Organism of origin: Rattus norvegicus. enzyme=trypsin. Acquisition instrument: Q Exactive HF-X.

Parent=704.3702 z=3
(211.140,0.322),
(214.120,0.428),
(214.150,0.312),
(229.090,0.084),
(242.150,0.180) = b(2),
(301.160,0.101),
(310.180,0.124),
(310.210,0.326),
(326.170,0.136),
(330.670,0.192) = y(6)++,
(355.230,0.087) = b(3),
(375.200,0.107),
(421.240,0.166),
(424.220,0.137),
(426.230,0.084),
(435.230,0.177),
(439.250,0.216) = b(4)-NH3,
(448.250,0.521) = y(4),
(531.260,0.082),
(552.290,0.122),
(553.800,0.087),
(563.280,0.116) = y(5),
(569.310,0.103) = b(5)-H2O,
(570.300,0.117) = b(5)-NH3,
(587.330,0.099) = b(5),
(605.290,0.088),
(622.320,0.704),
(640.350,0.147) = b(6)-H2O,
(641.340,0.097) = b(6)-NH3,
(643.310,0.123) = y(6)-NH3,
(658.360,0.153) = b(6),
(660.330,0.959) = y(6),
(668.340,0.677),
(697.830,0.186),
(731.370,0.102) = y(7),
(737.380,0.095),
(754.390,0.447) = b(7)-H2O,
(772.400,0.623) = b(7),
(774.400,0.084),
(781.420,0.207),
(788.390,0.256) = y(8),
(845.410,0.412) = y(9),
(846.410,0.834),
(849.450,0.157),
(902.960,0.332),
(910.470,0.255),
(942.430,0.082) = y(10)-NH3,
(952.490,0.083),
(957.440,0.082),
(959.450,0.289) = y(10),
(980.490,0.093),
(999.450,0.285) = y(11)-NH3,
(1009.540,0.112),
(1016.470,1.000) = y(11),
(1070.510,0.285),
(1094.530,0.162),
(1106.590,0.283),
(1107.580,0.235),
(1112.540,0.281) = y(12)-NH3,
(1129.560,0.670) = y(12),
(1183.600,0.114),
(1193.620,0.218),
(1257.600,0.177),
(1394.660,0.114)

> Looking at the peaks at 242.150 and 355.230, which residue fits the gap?
The peaks are 113.080 apart, matching leucine or isoleucine (L/I) with residue mass 113.084.

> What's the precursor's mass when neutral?
2110.089 Da, calculated as (m/z − 1.00728) × 3.

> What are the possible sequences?
QILTMANPIIGNGGAPDTTAR (0.99)

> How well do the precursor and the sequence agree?
The calculated m/z is 704.3686, so the error is +2.2 ppm.